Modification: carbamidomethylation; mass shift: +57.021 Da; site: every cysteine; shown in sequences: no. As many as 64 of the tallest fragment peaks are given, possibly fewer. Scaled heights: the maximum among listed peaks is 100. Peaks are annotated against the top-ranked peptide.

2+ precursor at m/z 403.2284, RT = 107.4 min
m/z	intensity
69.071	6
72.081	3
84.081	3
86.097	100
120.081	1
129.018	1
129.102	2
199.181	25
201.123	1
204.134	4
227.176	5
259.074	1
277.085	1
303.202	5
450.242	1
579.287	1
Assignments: immonium V at 72.08, immonium K-NH3 at 84.08, immonium L/I at 86.10, y1-H2O+ at 129.10, a2+ at 199.18, b2+ at 227.18, EM[+15.9949]-H2O internal at 259.07, EM[+15.9949] internal at 277.09, y3+ at 303.20, y4+ at 450.24, y5+ at 579.29
What it could be:
1. ILEM[+15.9949]GVK, probability 0.95
Modifications: oxidation on M4
Theoretical neutral mass: 804.4415 Da
Intensity explained: 92%
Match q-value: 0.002
Neutral mass: 804.442 Da
Order not fixed by the main ion series: G5-K7

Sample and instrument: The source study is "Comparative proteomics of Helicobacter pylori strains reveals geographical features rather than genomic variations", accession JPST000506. Digestion enzyme: trypsin.